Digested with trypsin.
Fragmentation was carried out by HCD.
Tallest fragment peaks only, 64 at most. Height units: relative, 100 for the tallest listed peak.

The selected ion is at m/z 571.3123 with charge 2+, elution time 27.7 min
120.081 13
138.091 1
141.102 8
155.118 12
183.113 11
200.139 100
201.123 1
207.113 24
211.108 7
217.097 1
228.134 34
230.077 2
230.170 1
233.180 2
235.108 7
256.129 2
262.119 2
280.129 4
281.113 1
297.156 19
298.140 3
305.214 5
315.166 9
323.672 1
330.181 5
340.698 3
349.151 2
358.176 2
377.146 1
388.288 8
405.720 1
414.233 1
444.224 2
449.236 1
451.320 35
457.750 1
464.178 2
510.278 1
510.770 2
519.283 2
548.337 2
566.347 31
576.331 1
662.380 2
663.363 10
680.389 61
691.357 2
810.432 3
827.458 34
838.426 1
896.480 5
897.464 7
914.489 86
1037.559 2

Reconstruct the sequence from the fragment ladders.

The 2+ precursor ion, m/z 571.3123, has neutral mass 1140.610 Da.

Reading from the C-terminal end, the y series starts at water plus a proton (19.018):
y1 451.320: +432.302 = K(+304.21)
y2 566.347: +115.027 = D
y3 680.389: +114.042 = N
y4 827.458: +147.069 = F
y5 914.489: +87.031 = S
Taking the last y ion from MH+ leaves 227.13 = a mass that would fit A + R, or L/I + N, or Q + V

The b series is read from the N-terminus and starts from a proton (1.007):
b2 228.134: +227.127 = a mass that would fit A + R, or L/I + N, or Q + V
b3 315.166: +87.032 = S

Partial sequence: (227.127 Da)SFNDK(tmtpro).

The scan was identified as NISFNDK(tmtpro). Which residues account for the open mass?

NI accounts for the 227.127 gap (calc. 227.127).
The whole peptide comes to 1140.610 Da, against 1140.610 measured.

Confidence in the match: very high
Labelled peaks:
| m/z | ion |
|---|---|
| 120.081 | immonium F |
| 183.113 | internal-IS-18 |
| 200.139 | a2 |
| 201.123 | internal-IS |
| 207.113 | internal-SF-28 |
| 211.108 | b2-17 |
| 217.097 | internal-SF-18 |
| 228.134 | b2 |
| 230.077 | internal-ND |
| 235.108 | internal-SF |
| 262.119 | internal-FN |
| 297.156 | b3-18 |
| 298.140 | b3-17 |
| 305.214 | tag ion |
| 315.166 | b3 |
| 349.151 | internal-SFN |
| 377.146 | internal-FND |
| 405.720 | y4-17^2+ |
| 414.233 | y4^2+ |
| 444.224 | b4-18 |
| 449.236 | y5-17^2+ |
| 451.320 | y1 |
| 457.750 | y5^2+ |
| 464.178 | internal-SFND |
| 548.337 | y2-18 |
| 566.347 | y2 |
| 662.380 | y3-18 |
| 663.363 | y3-17 |
| 680.389 | y3 |
| 810.432 | y4-17 |
| 827.458 | y4 |
| 896.480 | y5-18 |
| 897.464 | y5-17 |
| 914.489 | y5 |